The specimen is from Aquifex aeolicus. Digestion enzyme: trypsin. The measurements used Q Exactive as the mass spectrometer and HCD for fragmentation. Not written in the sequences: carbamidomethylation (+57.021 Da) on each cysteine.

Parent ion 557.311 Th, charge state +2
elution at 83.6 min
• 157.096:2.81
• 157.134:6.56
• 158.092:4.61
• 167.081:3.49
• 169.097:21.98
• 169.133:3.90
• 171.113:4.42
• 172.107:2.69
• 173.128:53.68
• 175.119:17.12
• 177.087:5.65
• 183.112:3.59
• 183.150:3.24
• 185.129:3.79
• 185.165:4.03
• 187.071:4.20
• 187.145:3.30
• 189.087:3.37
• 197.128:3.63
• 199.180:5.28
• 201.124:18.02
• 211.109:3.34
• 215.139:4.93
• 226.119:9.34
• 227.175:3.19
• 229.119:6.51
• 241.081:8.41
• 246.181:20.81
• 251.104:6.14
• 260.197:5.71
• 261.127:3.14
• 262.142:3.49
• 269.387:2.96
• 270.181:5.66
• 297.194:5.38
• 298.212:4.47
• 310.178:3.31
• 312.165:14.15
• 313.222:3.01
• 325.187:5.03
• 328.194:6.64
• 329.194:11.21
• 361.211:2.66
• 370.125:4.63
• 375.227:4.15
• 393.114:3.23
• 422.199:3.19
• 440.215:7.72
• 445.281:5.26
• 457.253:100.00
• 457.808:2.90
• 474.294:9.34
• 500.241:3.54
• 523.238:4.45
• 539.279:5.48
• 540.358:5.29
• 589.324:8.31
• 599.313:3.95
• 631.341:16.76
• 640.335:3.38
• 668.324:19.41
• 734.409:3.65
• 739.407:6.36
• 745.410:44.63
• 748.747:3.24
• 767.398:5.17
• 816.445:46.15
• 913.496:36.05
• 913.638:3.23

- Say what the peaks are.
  [(246.181, "y2"), (375.227, "y3"), (474.294, "y4"), (589.324, "y5"), (745.410, "y7"), (816.445, "y8"), (913.496, "y9"), (457.253, "y9 2+"), (201.124, "b2"), (640.335, "b7"), (739.407, "b8"), (183.112, "b2-H2O"), (173.128, "a2"), (270.181, "a3"), (157.096, "internal GV"), (169.097, "internal PA"), (211.109, "internal VE-H2O"), (226.119, "internal PAG"), (229.119, "internal VE"), (325.187, "internal PAGV"), (440.215, "internal PAGVD")]

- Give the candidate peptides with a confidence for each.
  {"SLPAGVDVEVK": "confident, 99%"}

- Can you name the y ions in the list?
  y2, y3, y4, y5, y7, y8 and y9.

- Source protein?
  Small ribosomal subunit protein uS10 (rpsJ, O66430), residues 91 to 101.

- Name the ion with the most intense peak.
  Assignment for m/z 457.253: y9 2+, i.e. the last 9 residues (PAGVDVEVK), charge 2+.